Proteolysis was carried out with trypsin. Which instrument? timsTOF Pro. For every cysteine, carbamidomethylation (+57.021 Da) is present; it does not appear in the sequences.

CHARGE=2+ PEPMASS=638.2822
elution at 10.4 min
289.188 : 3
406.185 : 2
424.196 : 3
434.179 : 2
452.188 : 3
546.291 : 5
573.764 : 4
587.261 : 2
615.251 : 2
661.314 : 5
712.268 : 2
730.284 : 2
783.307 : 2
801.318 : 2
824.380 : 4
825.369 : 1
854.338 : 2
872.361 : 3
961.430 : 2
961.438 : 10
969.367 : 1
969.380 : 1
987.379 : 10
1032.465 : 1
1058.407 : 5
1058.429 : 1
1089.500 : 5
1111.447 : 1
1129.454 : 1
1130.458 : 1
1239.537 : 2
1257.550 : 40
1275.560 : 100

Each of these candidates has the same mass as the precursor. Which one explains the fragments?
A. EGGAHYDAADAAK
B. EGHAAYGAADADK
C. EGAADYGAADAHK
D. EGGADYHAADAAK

Pick A, EGGAHYDAADAAK.

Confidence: confident
Assigned peaks:
y3	289.188
a5	424.196
b5-H2O	434.179
b5	452.188
y6	546.291
y12 2+	573.764
a6	587.261
b6	615.251
y7	661.314
b7-H2O	712.268
b7	730.284
b8-H2O	783.307
b8	801.318
y8	824.380
b9-H2O	854.338
b9	872.361
y9	961.438
b10-H2O	969.367
b10	987.379
y10	1032.465
b11	1058.407
y11	1089.500
b12-H2O	1111.447
b12	1129.454
precursor	1275.560